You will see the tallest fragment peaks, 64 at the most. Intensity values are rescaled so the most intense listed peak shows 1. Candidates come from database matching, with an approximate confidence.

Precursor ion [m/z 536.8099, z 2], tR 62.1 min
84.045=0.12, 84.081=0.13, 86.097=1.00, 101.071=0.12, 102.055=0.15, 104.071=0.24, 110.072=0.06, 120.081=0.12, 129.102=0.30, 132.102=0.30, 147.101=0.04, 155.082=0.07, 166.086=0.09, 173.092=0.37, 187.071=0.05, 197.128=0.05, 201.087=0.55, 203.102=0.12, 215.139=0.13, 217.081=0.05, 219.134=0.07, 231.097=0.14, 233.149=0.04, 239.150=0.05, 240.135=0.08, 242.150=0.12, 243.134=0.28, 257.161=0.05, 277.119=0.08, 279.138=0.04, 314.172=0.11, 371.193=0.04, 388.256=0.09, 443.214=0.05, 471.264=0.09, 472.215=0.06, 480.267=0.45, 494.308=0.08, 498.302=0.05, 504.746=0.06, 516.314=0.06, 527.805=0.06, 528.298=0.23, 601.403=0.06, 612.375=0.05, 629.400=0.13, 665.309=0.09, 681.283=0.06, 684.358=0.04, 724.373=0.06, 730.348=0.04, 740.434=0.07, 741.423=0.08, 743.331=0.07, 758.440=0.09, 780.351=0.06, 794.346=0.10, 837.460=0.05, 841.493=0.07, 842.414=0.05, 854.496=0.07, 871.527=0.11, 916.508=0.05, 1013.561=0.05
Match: READRLLSL
Probability correct: 95%
Not ruled out: none close
PTMs: none; Calculated monoisotopic mass: 1071.6037 Da; Mass error: +1.5 ppm; Explained intensity: 30%; Protein match: Peroxisomal N(1)-acetyl-spermine/spermidine oxidase (PAOX, Q6QHF9); Position in protein: 491-499; Stretches of unproven order: E2-D4, R5-L7
What each peak is:
84.045=0.12 Imm-E-H2O, 84.081=0.13 n/a, 86.097=1.00 Imm-L/I, 101.071=0.12 n/a, 102.055=0.15 Imm-E, 104.071=0.24 n/a, 110.072=0.06 n/a, 120.081=0.12 n/a, 129.102=0.30 n/a, 132.102=0.30 y1, 147.101=0.04 n/a, 155.082=0.07 n/a, 166.086=0.09 n/a, 173.092=0.37 n/a, 187.071=0.05 n/a, 197.128=0.05 n/a, 201.087=0.55 n/a, 203.102=0.12 n/a, 215.139=0.13 n/a, 217.081=0.05 n/a, 219.134=0.07 y2, 231.097=0.14 n/a, 233.149=0.04 n/a, 239.150=0.05 n/a, 240.135=0.08 n/a, 242.150=0.12 n/a, 243.134=0.28 n/a, 257.161=0.05 n/a, 277.119=0.08 n/a, 279.138=0.04 n/a, 314.172=0.11 n/a, 371.193=0.04 n/a, 388.256=0.09 n/a, 443.214=0.05 n/a, 471.264=0.09 b8 2+, 472.215=0.06 b4, 480.267=0.45 n/a, 494.308=0.08 n/a, 498.302=0.05 int DRLL, 504.746=0.06 n/a, 516.314=0.06 n/a, 527.805=0.06 p-H2O 2+, 528.298=0.23 p-NH3 2+, 601.403=0.06 y5, 612.375=0.05 n/a, 629.400=0.13 n/a, 665.309=0.09 n/a, 681.283=0.06 n/a, 684.358=0.04 n/a, 724.373=0.06 b6-NH3, 730.348=0.04 n/a, 740.434=0.07 n/a, 741.423=0.08 n/a, 743.331=0.07 n/a, 758.440=0.09 n/a, 780.351=0.06 n/a, 794.346=0.10 n/a, 837.460=0.05 b7-NH3, 841.493=0.07 n/a, 842.414=0.05 n/a, 854.496=0.07 n/a, 871.527=0.11 n/a, 916.508=0.05 y8, 1013.561=0.05 n/a

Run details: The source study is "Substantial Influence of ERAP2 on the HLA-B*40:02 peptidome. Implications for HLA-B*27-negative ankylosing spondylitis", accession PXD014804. The biological source of the sample is Homo sapiens. Sample conditions: strain: HMy2.C1R transfected with HLA-B*40:02; material: B lymphoblastoid cells; extract: HLA class I-bound peptides (W6/32 immunoaffinity, acid elution). Which protease was used? None; the peptides were measured undigested. Fragment spectra were generated by HCD and measured on Q Exactive.